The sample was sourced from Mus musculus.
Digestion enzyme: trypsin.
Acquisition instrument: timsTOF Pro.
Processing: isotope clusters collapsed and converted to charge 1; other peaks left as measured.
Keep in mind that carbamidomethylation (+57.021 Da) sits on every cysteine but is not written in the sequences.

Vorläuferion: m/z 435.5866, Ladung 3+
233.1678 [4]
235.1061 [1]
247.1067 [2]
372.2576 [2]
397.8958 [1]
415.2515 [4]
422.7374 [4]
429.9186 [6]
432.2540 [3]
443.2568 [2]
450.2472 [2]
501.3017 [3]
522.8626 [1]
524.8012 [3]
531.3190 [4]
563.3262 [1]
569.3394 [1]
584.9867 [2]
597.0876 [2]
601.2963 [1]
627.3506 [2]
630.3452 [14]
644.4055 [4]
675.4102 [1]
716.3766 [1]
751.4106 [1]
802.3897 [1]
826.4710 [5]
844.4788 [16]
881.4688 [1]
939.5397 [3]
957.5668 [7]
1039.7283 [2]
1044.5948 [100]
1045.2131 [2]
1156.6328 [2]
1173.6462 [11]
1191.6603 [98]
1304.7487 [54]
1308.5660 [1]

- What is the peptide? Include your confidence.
  LFSLK(+86.04)EEKPK, 0.90

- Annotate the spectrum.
  372.2576 (y3) | 501.3017 (y4) | 630.3452 (y5) | 844.4788 (y6) | 422.7374 (y6++) | 957.5668 (y7) | 1044.5948 (y8) | 1191.6603 (y9) | 675.4102 (b5) | 826.4710 (y6-H2O) | 939.5397 (y7-H2O) | 1173.6462 (y9-H2O) | 233.1678 (a2) | 429.9186 (p-NH3+++) | 1304.7487 (p) | 235.1061 (internal FS) | 415.2515 (internal SLK(+86.04))

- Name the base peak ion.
  That peak, m/z 1044.5948, is y8: the last 8 residues (SLKEEKPK), charge 1+.

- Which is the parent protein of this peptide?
  ADP-ribosylation factor-like protein 6-interacting protein 1 (Arl6ip1, Q9JKW0), residues 126 to 135.